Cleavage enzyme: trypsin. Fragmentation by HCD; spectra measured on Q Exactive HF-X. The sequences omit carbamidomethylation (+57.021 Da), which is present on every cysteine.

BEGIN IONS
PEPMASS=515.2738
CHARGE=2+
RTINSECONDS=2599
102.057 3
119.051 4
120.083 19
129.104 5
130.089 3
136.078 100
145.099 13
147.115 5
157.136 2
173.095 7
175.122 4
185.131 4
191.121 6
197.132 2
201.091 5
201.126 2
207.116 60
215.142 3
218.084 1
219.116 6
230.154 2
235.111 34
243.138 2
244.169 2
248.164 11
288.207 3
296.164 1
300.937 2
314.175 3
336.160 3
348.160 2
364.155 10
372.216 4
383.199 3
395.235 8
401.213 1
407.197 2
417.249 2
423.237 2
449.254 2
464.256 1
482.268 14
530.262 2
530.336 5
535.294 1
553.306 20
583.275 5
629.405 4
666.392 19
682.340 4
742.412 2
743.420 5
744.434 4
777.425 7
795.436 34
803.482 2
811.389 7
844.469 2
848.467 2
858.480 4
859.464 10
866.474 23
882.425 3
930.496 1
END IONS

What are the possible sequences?
  YAELASFTK: 99%

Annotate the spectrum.
E immonium: 102.057
F immonium: 120.083
y1-H2O: 129.104
y1-NH3: 130.089
Y immonium: 136.078
y1: 147.115
int LA-CO: 157.136
int LA: 185.131
int AE: 201.091
a2: 207.116
int EL-CO: 215.142
y2-H2O: 230.154
b2: 235.111
int EL: 243.138
y2: 248.164
int AEL-H2O: 296.164
int AEL: 314.175
a3: 336.160
b3: 364.155
y3: 395.235
int ASFT: 407.197
y4-H2O: 464.256
y4: 482.268
y5-H2O: 535.294
y5: 553.306
y6: 666.392
y7-H2O: 777.425
y7: 795.436
y8-H2O: 848.467
y8: 866.474
Apparently also in the isolation window: TANDVLEIR (2+), giving b2 173.095, y1 175.122, y2 288.207, y3 417.249, y4 530.336, y5 629.405, y6 744.434, y7 858.480